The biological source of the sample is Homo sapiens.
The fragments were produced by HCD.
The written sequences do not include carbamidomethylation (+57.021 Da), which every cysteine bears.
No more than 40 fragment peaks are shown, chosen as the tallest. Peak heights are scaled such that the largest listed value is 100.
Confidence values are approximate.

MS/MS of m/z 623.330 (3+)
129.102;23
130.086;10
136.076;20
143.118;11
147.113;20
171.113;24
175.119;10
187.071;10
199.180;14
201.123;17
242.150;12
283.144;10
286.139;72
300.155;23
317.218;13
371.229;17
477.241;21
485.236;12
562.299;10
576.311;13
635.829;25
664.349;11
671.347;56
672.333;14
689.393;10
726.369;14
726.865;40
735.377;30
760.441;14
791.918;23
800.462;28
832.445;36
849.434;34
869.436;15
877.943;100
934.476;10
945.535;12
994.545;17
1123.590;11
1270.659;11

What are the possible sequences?
IGDLQAFQ[+0.9840]GHGAGNLAGLK
Posterior probability: 0.99

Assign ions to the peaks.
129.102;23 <y1-H2O>
130.086;10 <y1-NH3>
136.076;20 <unassigned>
143.118;11 <a2>
147.113;20 <y1>
171.113;24 <b2>
175.119;10 <unassigned>
187.071;10 <Q[+0.9840]G internal>
199.180;14 <unassigned>
201.123;17 <unassigned>
242.150;12 <LQ internal>
283.144;10 <unassigned>
286.139;72 <b3>
300.155;23 <unassigned>
317.218;13 <y3>
371.229;17 <y4-NH3>
477.241;21 <unassigned>
485.236;12 <unassigned>
562.299;10 <y12 2+>
576.311;13 <unassigned>
635.829;25 <y13 2+>
664.349;11 <unassigned>
671.347;56 <y14 2+>
672.333;14 <unassigned>
689.393;10 <unassigned>
726.369;14 <unassigned>
726.865;40 <y15-NH3 2+>
735.377;30 <y15 2+>
760.441;14 <unassigned>
791.918;23 <y16 2+>
800.462;28 <y9>
832.445;36 <unassigned>
849.434;34 <y17 2+>
869.436;15 <y18-NH3 2+>
877.943;100 <y18 2+>
934.476;10 <unassigned>
945.535;12 <unassigned>
994.545;17 <y11>
1123.590;11 <y12>
1270.659;11 <y13>

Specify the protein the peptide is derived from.
Amino acid transporter heavy chain SLC3A2 (SLC3A2, P08195), residues 227 to 245.